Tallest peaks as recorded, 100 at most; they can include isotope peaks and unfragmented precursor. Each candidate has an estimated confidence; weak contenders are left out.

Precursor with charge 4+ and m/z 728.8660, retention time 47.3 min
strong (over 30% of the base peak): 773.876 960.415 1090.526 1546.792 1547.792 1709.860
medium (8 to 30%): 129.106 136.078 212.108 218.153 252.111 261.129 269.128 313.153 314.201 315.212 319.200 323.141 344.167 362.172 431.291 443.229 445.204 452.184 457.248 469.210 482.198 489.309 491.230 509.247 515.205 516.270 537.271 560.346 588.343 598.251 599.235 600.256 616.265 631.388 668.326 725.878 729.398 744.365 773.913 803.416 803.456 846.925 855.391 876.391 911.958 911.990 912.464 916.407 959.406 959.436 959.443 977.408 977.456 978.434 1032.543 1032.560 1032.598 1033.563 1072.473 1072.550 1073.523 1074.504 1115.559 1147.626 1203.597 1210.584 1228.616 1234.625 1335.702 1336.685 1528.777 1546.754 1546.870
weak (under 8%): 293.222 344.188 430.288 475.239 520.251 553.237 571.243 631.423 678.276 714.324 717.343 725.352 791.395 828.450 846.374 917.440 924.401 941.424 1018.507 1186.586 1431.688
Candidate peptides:
1. NGPAEFPYTLLYPNTSDTKGDAAGITAK [firm, 99%]
Modifications: none; Formula: C130H198N32O44; Monoisotopic mass: 2911.4240 Da; Precursor mass error: +3.7 ppm; Intensity explained: 57%; Backbone bonds with an ion: 19 of 27; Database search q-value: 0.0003; Residues whose order the peaks leave open: N1-P3, A4-E5, P7-Y8, T18-K19, G20-D21, G24-I25, A27-K28
Marked peaks:
- y1-H2O, 129.106
- imm. Y, 136.078
- internal PN, 212.108
- y2, 218.153
- internal PY, 261.129
- b3, 269.128
- internal PNT, 313.153
- y3, 319.200
- b4-NH3, 323.141
- internal PYT-H2O, 344.167
- internal PYT, 362.172
- internal PAEF, 445.204
- b5-NH3, 452.184
- y10-H2O++, 457.248
- b5, 469.210
- y5, 489.309
- internal FPYT, 509.247
- internal PNTSD, 515.205
- y16+++, 516.270
- y6, 560.346
- internal PYTLL, 588.343
- b6-H2O, 598.251
- b6-NH3, 599.235
- b6, 616.265
- y7, 631.388
- y14++, 668.326
- y15++, 725.352
- y16++, 773.876
- y9, 803.416
- y17-NH3++, 846.925
- y17++, 855.391
- b8, 876.391
- y18++, 911.958
- y18++ iso1, 912.464
- b9-H2O, 959.436
- b9-NH3, 960.415
- b9, 977.456
- y11, 1032.560
- y11 iso1, 1033.563
- b10-H2O, 1072.473
- b10-NH3, 1073.523
- b10, 1090.526
- y12, 1147.626
- b11-NH3, 1186.586
- b11, 1203.597
- y13, 1234.625
- y14, 1335.702
- y14 iso1, 1336.685
- y15-H2O, 1431.688
- y16-H2O, 1528.777
- y16, 1546.754
- y17, 1709.860

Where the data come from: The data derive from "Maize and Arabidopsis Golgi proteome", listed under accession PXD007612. The study's record names Arabidopsis thaliana and Zea mays. Proteolytic enzyme: trypsin. Instrument | TripleTOF 5600.